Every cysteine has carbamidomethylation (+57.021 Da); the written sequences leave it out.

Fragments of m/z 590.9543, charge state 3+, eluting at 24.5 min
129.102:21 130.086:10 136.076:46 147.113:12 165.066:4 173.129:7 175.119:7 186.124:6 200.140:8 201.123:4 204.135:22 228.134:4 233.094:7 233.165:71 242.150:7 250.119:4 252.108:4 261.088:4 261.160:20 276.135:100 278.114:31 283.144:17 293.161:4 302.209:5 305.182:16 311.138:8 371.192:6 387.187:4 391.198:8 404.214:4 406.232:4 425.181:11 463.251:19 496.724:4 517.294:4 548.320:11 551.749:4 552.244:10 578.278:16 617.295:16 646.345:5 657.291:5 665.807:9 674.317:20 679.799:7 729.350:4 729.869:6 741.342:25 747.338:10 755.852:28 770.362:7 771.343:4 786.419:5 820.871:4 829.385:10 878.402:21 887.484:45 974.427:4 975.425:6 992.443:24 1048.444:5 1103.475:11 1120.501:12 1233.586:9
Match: IFYNLQNHYDGTTGK, near certain, 99%
PTMs: none | Theoretical neutral mass: 1769.8373 Da | Precursor mass error: +2.1 ppm | Share of listed intensity explained: 69% | Backbone bonds with an ion: 14 of 14 | Precursor neutral mass: 1769.841 Da
What each peak is: y(1)-H2O (129.102), y(1)-NH3 (130.086), imm(Y) (136.076), y(1) (147.113), y(2)-H2O (186.124), int NL-CO (200.140), y(2) (204.135), int NL (228.134), a(2) (233.165), int LQ (242.150), int YN-CO (250.119), int NH (252.108), b(2) (261.160), int YN (278.114), int FY-CO (283.144), y(3) (305.182), int FY (311.138), int YNL (391.198), y(4) (406.232), int FYN (425.181), y(5) (463.251), y(9)++ (496.724), y(10)-H2O++ (551.749), y(10)-NH3++ (552.244), y(6) (578.278), y(11)++ (617.295), y(12)-NH3++ (665.807), y(12)++ (674.317), y(7) (741.342), y(13)-NH3++ (747.338), y(13)++ (755.852), y(14)-NH3++ (820.871), y(14)++ (829.385), y(8) (878.402), y(9)-H2O (974.427), y(9)-NH3 (975.425), y(9) (992.443), y(10)-NH3 (1103.475), y(10) (1120.501), y(11) (1233.586)

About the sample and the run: Organism(s): Ursus arctos arctos. Sample details: material: blood plasma (EDTA); extract: 50K MWCO filter permeate. The digest was prepared with trypsin. Fragment spectra were generated by HCD and measured on Q Exactive HF.